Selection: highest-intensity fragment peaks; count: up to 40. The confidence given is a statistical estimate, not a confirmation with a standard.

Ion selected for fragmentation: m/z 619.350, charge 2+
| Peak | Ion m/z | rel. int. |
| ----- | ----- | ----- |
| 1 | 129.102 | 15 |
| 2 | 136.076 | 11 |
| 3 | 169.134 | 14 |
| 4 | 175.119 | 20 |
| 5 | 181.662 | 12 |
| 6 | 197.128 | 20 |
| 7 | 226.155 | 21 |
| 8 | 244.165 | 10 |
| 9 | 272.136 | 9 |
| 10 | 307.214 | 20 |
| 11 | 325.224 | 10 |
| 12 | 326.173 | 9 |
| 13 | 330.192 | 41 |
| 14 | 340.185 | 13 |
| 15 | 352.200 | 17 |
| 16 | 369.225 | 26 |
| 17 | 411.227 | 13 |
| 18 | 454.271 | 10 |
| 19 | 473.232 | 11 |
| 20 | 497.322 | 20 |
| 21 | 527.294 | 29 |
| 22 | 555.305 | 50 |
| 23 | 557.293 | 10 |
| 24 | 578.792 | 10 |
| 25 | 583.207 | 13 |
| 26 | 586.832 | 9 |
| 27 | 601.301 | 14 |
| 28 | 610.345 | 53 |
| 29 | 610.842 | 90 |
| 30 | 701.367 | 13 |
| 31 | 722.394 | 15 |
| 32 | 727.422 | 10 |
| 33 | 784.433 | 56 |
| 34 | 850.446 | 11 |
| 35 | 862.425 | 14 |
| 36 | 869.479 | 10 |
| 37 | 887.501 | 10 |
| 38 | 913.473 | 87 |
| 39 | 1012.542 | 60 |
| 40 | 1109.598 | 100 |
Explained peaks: 175.119 [y1 +R] | 369.225 [y3 +PP] | 527.294 [y5 +GT] | 784.433 [y8 +GSL] | 913.473 [y9 +E] | 1012.542 [y10 +V] | 1109.598 [y11 +P] | 555.305 [y11++] | 226.155 [b2 +KP] | 325.224 [b3 +V] | 454.271 [b4 +E] | 869.479 [b9] | 352.200 [y3-NH3] | 307.214 [b3-H2O] | 610.345 [p-H2O++] | 610.842 [p-NH3++] | 169.134 [internal PV-CO] | 197.128 [internal PV] | 326.173 [internal PVE]
Proposed sequence: KPVEGSLGTPPR [99%]
PTMs: none
Formula: C54H92N16O17
Theoretical neutral mass: 1236.6826 Da
Cleavages seen: 7 of 11
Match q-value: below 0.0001
Species: Mycobacterium tuberculosis
Stretches of unproven order: G5-L7, G8-T9

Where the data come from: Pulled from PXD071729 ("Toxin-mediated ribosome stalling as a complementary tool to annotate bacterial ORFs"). Species sampled: Mycobacterium tuberculosis H37Rv. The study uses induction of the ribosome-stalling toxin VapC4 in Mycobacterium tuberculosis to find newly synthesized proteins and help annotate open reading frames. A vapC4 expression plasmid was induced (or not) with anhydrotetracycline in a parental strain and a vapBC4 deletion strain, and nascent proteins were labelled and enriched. Proteolysis was carried out with trypsin. The peptides were measured on Orbitrap Eclipse.